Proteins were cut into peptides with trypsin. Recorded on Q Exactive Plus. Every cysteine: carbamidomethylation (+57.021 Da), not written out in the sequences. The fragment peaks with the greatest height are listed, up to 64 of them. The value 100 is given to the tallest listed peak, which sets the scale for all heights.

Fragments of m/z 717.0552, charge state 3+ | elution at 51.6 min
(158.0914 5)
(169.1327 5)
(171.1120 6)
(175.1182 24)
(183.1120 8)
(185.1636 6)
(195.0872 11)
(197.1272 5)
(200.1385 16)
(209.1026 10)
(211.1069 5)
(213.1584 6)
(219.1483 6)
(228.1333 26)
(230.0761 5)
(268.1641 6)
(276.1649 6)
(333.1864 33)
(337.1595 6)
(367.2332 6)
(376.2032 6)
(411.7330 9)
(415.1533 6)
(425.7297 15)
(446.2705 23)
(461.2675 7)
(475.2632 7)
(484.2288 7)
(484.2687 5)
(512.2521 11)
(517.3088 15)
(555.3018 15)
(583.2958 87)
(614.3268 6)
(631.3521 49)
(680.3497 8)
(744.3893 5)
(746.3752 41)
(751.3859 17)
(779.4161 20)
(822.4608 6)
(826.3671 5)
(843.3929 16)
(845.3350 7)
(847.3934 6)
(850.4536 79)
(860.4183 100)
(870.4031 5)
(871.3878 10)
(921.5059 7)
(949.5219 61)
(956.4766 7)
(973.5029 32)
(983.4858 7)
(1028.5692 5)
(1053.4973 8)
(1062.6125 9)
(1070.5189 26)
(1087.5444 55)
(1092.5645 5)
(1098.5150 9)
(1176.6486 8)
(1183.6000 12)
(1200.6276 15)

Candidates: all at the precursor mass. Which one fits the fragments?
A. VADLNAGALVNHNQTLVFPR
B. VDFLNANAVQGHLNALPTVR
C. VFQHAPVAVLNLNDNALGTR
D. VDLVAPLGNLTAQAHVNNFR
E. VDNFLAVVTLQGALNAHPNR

C, i.e. VFQHAPVAVLNLNDNALGTR.

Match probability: 98%
Explained peaks: 158.0914 -> y1-NH3, 169.1327 -> int. PV-CO, 171.1120 -> int. VA, 175.1182 -> y1, 185.1636 -> int. VL-CO, 197.1272 -> int. PV, 200.1385 -> int. LN-CO, 209.1026 -> int. HA, 213.1584 -> int. VL, 219.1483 -> a2, 228.1333 -> int. LN, 230.0761 -> int. ND, 268.1641 -> int. APV, 276.1649 -> y2, 333.1864 -> y3, 337.1595 -> int. QHA, 367.2332 -> int. PVAV, 415.1533 -> int. NDNA, 425.7297 -> b8++, 446.2705 -> y4, 475.2632 -> b9++, 484.2288 -> int. FQHA, 517.3088 -> y5, 555.3018 -> a5, 583.2958 -> b5, 614.3268 -> y6-NH3, 631.3521 -> y6, 680.3497 -> b6, 746.3752 -> y7, 751.3859 -> b14-NH3++, 779.4161 -> b7, 822.4608 -> a8, 843.3929 -> y8-NH3, 850.4536 -> b8, 860.4183 -> y8, 949.5219 -> b9, 956.4766 -> y9-NH3, 973.5029 -> y9, 1062.6125 -> b10, 1070.5189 -> y10-NH3, 1087.5444 -> y10, 1176.6486 -> b11, 1183.6000 -> y11-NH3, 1200.6276 -> y11